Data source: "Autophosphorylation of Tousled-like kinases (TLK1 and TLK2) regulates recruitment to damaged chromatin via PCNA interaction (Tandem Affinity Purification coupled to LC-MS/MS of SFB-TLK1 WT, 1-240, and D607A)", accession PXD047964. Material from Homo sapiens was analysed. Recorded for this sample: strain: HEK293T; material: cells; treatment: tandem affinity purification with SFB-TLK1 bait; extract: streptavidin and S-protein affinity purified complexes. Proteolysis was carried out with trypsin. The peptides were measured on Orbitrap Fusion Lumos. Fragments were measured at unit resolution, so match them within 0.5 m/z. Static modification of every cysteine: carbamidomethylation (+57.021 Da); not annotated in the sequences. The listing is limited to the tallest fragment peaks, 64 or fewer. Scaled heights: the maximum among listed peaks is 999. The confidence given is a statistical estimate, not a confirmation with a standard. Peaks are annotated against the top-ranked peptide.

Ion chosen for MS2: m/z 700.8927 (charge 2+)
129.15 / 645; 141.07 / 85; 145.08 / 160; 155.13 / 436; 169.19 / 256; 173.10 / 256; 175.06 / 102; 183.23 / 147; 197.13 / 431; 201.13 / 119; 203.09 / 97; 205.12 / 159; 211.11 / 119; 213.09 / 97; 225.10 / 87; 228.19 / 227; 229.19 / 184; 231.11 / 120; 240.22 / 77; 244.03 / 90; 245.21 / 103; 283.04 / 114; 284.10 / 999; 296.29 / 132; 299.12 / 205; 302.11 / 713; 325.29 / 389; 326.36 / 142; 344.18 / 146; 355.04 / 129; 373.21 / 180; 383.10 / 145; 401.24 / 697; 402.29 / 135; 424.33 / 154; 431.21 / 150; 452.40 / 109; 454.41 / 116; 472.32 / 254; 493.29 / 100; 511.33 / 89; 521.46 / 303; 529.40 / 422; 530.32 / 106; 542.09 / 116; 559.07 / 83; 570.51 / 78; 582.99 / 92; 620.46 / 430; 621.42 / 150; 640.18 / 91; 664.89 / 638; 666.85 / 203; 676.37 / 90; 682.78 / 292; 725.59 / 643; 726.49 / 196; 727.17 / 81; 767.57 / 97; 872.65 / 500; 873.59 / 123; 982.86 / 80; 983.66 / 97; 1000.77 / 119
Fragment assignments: y2 +VS at 205.12, y7 at 725.59, y8 +F at 872.65, b2 +AT at 173.10, b3 +E at 302.11, b6 +VQF at 676.37, b2-H2O at 155.13, b3-H2O at 284.10, a2 at 145.08, a4 at 373.21, y4 or b4 at 401.24, b5-H2O or y5-H2O at 511.33, y5 or b5 at 529.40, b9-NH3 or y9-NH3 at 983.66, y9 or b9 at 1000.77, y7 iso1 at 726.49, y8 iso1 at 873.59
Assignment: ATEVQFPVKPVVS
How sure: 99%
Modifications: none | Molecular formula: C65H105N15O19 | Theoretical neutral mass: 1399.7711 Da | Intensity explained: 42% | Backbone bonds with an ion: 5 of 12 | Protein's organism: Homo sapiens | Order taken from the database: A1-T2, V4-Q5, P7-V11, V12-S13